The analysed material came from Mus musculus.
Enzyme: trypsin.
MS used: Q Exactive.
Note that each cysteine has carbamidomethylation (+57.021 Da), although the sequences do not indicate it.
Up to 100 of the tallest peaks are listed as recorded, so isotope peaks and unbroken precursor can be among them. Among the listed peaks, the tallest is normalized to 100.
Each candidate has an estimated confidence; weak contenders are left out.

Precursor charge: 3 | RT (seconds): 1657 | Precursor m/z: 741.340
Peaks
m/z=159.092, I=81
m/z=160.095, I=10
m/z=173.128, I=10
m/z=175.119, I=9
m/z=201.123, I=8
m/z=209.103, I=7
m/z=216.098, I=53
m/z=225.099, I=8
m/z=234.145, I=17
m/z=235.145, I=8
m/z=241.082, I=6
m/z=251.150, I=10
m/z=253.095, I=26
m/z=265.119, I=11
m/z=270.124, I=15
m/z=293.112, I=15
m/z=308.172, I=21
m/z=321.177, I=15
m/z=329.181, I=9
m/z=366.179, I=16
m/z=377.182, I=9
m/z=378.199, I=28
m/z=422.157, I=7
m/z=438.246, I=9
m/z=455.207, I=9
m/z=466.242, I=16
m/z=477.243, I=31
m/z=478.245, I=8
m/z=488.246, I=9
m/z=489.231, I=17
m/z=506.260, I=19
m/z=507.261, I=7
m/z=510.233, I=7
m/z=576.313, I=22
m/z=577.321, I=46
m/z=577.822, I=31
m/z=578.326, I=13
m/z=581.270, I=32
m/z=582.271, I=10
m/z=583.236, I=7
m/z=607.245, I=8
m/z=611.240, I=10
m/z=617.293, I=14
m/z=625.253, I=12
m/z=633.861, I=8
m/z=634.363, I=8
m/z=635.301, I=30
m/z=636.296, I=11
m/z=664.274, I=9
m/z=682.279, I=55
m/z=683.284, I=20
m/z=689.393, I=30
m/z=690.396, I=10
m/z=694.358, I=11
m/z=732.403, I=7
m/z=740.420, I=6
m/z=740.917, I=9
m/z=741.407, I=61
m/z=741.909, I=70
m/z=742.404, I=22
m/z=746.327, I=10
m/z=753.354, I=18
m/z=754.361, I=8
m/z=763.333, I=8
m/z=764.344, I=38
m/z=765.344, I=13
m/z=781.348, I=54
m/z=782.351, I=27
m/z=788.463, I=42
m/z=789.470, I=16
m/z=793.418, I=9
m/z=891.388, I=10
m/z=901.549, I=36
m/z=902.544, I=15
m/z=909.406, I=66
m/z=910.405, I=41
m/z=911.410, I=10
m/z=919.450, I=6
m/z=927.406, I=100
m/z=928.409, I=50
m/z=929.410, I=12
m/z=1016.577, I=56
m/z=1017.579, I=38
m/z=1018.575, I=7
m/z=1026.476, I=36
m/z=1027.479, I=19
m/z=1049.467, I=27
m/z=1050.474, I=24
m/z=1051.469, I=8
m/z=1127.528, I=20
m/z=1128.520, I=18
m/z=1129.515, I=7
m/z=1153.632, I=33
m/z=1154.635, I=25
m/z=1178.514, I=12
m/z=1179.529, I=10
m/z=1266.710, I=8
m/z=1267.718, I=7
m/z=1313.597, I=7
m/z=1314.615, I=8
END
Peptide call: VAHSDDGVQWTVYEEQGSSK - high
Modifications: none
Chemical formula: C95H140N26O36
Monoisotopic mass: 2220.9924 Da
Intensity explained: 49%
Protein's organism: Mus musculus
Measured neutral mass: 2220.998 Da
Ions assigned: 159.09 W immonium; 160.10 W immonium M+1; 173.13 int(TV-CO); 201.12 int(TV); 209.10 int(AH); 225.10 int(HS); 234.15 y2; 265.12 int(YE-CO); 293.11 int(YE); 308.17 b3; 321.18 y3; 378.20 y4; 422.16 int(YEE); 455.21 b9^2+; 488.25 y5-H2O; 489.23 y5-NH3; 506.26 y5; 507.26 y5 M+1; 510.23 b5; 607.25 b6-H2O; 617.29 y6-H2O; 625.25 b6; 635.30 y6; 664.27 b7-H2O; 682.28 b7; 683.28 b7 M+1; 746.33 y7-H2O; 753.35 a8; 754.36 a8 M+1; 763.33 b8-H2O; 764.34 y7; 765.34 y7 M+1; 781.35 b8; 782.35 b8 M+1; 891.39 b9-H2O; 909.41 b9; 910.41 b9 M+1; 911.41 b9 M+2; 927.41 y8; 928.41 y8 M+1; 929.41 y8 M+2; 1026.48 y9; 1027.48 y9 M+1; 1127.53 y10; 1178.51 b11-H2O; 1313.60 y11